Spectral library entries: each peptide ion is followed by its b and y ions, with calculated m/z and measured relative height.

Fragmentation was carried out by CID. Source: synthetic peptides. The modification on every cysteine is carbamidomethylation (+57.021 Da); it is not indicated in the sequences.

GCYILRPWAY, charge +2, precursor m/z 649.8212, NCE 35
[218.06, 4] <b2>;
[253.12, 4] <y2>;
[381.12, 12] <b3>;
[382.20, 2] <b6^2>;
[494.21, 11] <b4>;
[523.77, 2] <b8^2>;
[536.25, 69] <y4>;
[541.30, 3] <y8^2>;
[559.28, 100] <b9^2>;
[607.29, 21] <b5>;
[621.31, 12] <y9^2>;
[692.35, 37] <y5>;
[763.39, 74] <b6>;
[805.44, 28] <y6>;
[860.44, 1] <b7>;
[918.52, 12] <y7>;
[1046.52, 9] <b8>;
[1081.58, 11] <y8>;
[1117.56, 10] <b9>

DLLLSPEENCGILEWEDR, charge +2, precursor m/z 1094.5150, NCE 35
[342.20, 8] <b3>;
[419.19, 10] <y3>;
[455.29, 6] <b4>;
[542.32, 14] <b5>;
[605.27, 36] <y4>;
[639.37, 2] <b6>;
[646.29, 1] <y10^2>;
[734.31, 29] <y5>;
[768.41, 4] <b7>;
[823.86, 53] <y13^2>;
[847.39, 56] <y6>;
[867.38, 58] <y14^2>;
[897.46, 10] <b8>;
[923.92, 34] <y15^2>;
[960.48, 8] <y7>;
[980.46, 30] <y16^2>;
[1011.50, 18] <b9>;
[1017.50, 19] <y8>;
[1037.00, 7] <y17^2>;
[1171.53, 8] <b10>;
[1177.53, 13] <y9>;
[1228.55, 6] <b11>;
[1291.57, 21] <y10>;
[1341.64, 22] <b12>;
[1420.62, 12] <y11>;
[1454.72, 14] <b13>;
[1549.66, 8] <y12>;
[1583.76, 27] <b14>;
[1646.71, 100] <y13>;
[1733.74, 51] <y14>;
[1769.84, 9] <b15>;
[1846.83, 5] <y15>;
[1898.88, 4] <b16>

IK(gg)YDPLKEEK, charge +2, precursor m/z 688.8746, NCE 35
[276.16, 9] <y2>;
[356.23, 19] <b2>;
[372.22, 1] <y6^2>;
[405.20, 6] <y3>;
[519.29, 12] <b3>;
[533.29, 8] <y4>;
[551.30, 1] <b8^2>;
[615.82, 10] <b9^2>;
[632.33, 59] <y9^2>;
[634.32, 56] <b4>;
[646.38, 4] <y5>;
[731.37, 1] <b5>;
[743.43, 100] <y6>;
[844.46, 10] <b6>;
[858.46, 17] <y7>;
[972.55, 8] <b7>;
[1021.52, 77] <y8>;
[1101.59, 17] <b8>;
[1230.64, 14] <b9>

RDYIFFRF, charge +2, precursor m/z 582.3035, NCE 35
[166.09, 5] <y1>;
[272.14, 18] <b2>;
[322.19, 5] <y2>;
[435.20, 21] <b3>;
[469.26, 11] <y3>;
[499.76, 100] <b7^2>;
[504.25, 5] <y7^2>;
[548.28, 15] <b4>;
[616.32, 10] <y4>;
[695.35, 34] <b5>;
[729.41, 8] <y5>;
[842.42, 29] <b6>;
[892.47, 40] <y6>;
[998.52, 13] <b7>;
[1007.50, 10] <y7>

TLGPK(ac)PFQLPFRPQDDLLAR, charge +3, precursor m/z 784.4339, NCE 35
[664.36, 2] <y11^2>;
[712.91, 100] <b12^2>;
[720.90, 1] <y12^2>;
[906.99, 31] <y15^2>;
[992.04, 1] <y16^2>;
[1040.57, 5] <y17^2>;
[1069.08, 12] <y18^2>

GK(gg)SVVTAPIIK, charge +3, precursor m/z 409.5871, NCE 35
[147.11, 3] <y1>;
[187.14, 2] <y3^2>;
[235.67, 10] <y4^2>;
[243.64, 13] <b4^2>;
[260.20, 1] <y2>;
[271.19, 9] <y5^2>;
[293.17, 72] <b5^2>;
[300.17, 4] <b2>;
[321.71, 52] <y6^2>;
[343.70, 18] <b6^2>;
[371.25, 26] <y7^2>;
[373.28, 2] <y3>;
[379.21, 19] <b7^2>;
[387.20, 6] <b3>;
[464.30, 2] <y9^2>;
[470.33, 46] <y4>;
[486.27, 36] <b4>;
[541.37, 26] <y5>;
[585.34, 25] <b5>;
[642.42, 100] <y6>;
[686.38, 4] <b6>;
[741.49, 20] <y7>;
[757.42, 3] <b7>

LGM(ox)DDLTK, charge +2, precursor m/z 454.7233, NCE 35
[147.11, 17] <y1>;
[171.11, 20] <b2>;
[238.64, 3] <y4^2>;
[248.16, 13] <y2>;
[296.15, 2] <y5^2>;
[318.15, 14] <b3>;
[361.24, 30] <y3>;
[369.67, 64] <y6^2>;
[398.18, 33] <y7^2>;
[433.18, 60] <b4>;
[476.27, 22] <y4>;
[548.20, 20] <b5>;
[591.30, 47] <y5>;
[661.29, 8] <b6>;
[738.33, 73] <y6>;
[762.33, 14] <b7>;
[795.36, 100] <y7>

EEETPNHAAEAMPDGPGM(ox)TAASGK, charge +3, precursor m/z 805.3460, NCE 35
[259.09, 1] <b2>;
[291.17, 3] <y3>;
[362.20, 4] <y4>;
[418.20, 3] <y9^2>;
[433.24, 2] <y5>;
[446.71, 7] <y10^2>;
[490.21, 2] <b9^2>;
[504.23, 2] <y11^2>;
[534.29, 6] <y6>;
[552.75, 89] <y12^2>;
[554.73, 5] <b10^2>;
[586.24, 3] <b5>;
[590.25, 41] <b11^2>;
[618.27, 26] <y13^2>;
[653.79, 2] <y14^2>;
[655.77, 65] <b12^2>;
[681.32, 5] <y7>;
[700.28, 6] <b6>;
[704.30, 6] <b13^2>;
[718.31, 4] <y15^2>;
[738.35, 18] <y8>;
[761.81, 22] <b14^2>;
[789.35, 6] <y17^2>;
[790.32, 18] <b15^2>;
[835.40, 12] <y9>;
[837.34, 3] <b7>;
[838.85, 2] <b16^2>;
[857.88, 2] <y18^2>;
[867.36, 2] <b17^2>;
[892.42, 16] <y10>;
[908.37, 4] <b8>;
[914.90, 3] <y19^2>;
[940.87, 6] <b18^2>;
[963.43, 4] <y20^2>;
[979.41, 5] <b9>;
[991.40, 4] <b19^2>;
[1007.45, 8] <y11>;
[1026.92, 6] <b20^2>;
[1062.44, 7] <b21^2>;
[1078.47, 5] <y22^2>;
[1104.50, 100] <y12>;
[1108.45, 4] <b10>;
[1134.46, 2] <b23^2>;
[1142.99, 6] <y23^2>;
[1179.49, 13] <b11>;
[1235.54, 3] <y13>;
[1310.53, 42] <b12>;
[1522.61, 1] <b14>

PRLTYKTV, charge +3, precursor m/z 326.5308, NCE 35
[118.09, 28] <y1>;
[127.58, 4] <b2^2>;
[184.13, 8] <b3^2>;
[219.13, 20] <y2>;
[234.65, 60] <b4^2>;
[254.16, 52] <b2>;
[255.65, 20] <y4^2>;
[306.17, 52] <y5^2>;
[316.18, 8] <b5^2>;
[347.23, 28] <y3>;
[362.72, 8] <y6^2>;
[367.25, 20] <b3>;
[380.23, 88] <b6^2>;
[430.75, 100] <b7^2>;
[440.77, 64] <y7^2>;
[468.29, 28] <b4>;
[510.29, 64] <y4>;
[611.34, 8] <y5>;
[631.36, 32] <b5>